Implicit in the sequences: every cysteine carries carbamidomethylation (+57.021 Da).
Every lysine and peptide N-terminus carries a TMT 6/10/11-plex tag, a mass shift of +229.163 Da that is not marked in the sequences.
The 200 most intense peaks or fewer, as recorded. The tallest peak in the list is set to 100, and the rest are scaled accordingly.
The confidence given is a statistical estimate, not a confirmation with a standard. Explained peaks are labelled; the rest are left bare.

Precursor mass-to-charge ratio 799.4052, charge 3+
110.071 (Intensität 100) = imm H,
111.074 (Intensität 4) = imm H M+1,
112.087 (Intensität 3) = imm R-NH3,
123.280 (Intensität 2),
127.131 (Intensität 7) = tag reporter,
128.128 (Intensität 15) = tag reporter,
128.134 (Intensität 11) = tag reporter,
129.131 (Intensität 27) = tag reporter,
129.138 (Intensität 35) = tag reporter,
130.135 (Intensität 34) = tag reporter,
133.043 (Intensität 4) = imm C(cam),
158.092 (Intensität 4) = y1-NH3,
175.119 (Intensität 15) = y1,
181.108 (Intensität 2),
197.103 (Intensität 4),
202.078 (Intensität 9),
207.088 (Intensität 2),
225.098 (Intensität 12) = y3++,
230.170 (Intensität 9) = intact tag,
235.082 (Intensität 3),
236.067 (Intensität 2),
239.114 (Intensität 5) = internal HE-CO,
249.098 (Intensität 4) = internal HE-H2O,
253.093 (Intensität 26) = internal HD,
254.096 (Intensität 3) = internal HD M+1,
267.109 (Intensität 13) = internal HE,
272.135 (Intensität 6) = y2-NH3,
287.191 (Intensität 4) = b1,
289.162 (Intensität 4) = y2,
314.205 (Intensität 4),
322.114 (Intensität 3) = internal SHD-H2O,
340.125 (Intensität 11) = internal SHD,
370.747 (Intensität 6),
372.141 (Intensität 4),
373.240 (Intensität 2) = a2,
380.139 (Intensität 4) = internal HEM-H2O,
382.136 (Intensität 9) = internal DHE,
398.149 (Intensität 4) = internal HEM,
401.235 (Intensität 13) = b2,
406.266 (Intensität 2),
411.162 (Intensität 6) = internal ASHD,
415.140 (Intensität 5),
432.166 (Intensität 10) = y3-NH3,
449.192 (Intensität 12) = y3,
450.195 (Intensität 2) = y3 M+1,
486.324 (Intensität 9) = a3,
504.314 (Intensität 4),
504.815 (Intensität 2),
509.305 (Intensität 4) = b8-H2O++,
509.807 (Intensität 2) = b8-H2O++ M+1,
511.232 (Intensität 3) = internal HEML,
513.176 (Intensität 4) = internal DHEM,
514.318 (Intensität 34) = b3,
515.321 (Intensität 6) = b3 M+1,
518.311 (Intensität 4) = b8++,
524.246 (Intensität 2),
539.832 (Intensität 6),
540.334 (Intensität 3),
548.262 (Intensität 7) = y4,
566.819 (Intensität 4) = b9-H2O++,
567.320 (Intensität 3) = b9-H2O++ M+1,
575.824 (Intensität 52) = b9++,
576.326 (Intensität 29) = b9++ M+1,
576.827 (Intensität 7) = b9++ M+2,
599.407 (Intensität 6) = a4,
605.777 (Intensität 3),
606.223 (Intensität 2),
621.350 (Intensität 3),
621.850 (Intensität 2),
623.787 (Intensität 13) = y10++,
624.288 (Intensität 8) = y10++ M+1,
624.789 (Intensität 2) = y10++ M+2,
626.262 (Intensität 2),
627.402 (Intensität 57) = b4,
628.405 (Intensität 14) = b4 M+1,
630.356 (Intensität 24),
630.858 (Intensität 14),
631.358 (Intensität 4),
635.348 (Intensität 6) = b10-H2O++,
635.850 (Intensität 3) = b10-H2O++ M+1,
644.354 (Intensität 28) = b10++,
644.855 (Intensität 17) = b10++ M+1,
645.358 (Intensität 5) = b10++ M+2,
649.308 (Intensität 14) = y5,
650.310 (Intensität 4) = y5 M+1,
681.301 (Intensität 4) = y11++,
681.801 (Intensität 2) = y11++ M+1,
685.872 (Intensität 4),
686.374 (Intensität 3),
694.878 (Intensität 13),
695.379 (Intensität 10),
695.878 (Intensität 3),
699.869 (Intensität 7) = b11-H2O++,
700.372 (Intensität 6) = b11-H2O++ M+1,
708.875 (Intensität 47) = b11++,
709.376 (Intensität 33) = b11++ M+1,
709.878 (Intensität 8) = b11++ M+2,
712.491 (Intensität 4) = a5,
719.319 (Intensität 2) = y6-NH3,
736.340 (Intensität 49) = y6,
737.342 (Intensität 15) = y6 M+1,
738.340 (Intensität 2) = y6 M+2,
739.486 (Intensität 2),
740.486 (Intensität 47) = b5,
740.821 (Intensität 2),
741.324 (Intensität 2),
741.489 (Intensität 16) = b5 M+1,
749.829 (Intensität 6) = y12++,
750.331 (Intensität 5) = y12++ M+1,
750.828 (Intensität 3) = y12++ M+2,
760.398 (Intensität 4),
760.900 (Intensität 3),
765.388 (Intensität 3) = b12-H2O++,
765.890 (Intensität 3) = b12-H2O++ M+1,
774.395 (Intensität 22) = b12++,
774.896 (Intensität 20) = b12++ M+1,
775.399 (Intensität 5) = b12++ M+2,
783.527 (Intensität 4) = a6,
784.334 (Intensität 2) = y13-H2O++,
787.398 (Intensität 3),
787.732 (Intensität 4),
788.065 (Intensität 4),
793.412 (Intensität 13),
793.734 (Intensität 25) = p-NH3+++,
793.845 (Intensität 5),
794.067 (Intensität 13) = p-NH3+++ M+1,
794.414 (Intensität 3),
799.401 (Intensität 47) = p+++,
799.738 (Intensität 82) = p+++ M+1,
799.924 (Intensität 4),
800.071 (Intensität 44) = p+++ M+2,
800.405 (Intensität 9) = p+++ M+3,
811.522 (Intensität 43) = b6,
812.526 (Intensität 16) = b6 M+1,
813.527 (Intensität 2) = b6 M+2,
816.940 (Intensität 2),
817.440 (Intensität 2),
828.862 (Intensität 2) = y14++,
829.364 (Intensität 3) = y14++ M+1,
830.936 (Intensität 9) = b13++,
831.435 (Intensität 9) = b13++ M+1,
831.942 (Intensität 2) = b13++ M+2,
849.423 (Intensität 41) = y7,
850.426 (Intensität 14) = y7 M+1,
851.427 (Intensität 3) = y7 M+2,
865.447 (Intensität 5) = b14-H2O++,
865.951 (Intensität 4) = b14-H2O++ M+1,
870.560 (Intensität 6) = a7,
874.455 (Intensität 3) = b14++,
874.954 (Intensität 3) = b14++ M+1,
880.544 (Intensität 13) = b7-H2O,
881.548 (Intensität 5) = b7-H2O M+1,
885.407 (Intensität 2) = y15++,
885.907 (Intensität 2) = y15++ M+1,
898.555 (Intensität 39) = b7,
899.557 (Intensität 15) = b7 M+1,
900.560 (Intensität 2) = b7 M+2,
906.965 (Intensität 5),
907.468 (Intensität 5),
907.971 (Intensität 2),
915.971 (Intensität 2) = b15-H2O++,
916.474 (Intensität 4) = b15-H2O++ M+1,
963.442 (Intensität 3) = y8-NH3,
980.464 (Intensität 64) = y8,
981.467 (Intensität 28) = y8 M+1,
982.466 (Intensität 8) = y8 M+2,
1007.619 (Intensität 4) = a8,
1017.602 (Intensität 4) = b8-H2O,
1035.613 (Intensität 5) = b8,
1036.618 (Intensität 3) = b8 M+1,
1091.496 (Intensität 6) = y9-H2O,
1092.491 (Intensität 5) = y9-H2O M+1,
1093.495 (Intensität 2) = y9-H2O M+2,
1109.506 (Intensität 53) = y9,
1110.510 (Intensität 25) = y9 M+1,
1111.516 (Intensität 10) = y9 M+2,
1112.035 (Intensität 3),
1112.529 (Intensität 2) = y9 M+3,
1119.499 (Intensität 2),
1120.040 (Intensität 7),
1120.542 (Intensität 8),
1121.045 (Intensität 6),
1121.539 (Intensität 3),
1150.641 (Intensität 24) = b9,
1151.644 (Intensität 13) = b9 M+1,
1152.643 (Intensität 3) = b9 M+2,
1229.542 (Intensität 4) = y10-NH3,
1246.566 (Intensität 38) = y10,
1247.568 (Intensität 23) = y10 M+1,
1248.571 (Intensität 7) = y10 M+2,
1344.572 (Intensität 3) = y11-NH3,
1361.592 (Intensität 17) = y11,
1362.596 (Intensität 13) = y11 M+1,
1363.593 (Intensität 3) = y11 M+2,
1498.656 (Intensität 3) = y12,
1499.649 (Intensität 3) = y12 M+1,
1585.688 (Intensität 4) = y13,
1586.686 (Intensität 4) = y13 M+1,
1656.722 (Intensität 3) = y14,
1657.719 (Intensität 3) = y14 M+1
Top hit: GNLLLASHDHEMLSTVCNR [tentative, 50%] / GNILLASHDHEMLSTVCNR [tentative, 50%]
Leucine and isoleucine cannot be told apart here.
Measured neutral mass: 2395.194 Da

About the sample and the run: The biological material was derived from Chryseobacterium sp. P567. Recorded for this sample: strain: WX1; material: cells; time: 24 h; medium: doxycycline degradation medium. The digest was prepared with trypsin. The instrument in this experiment was Orbitrap Exploris 480; ions were fragmented by HCD.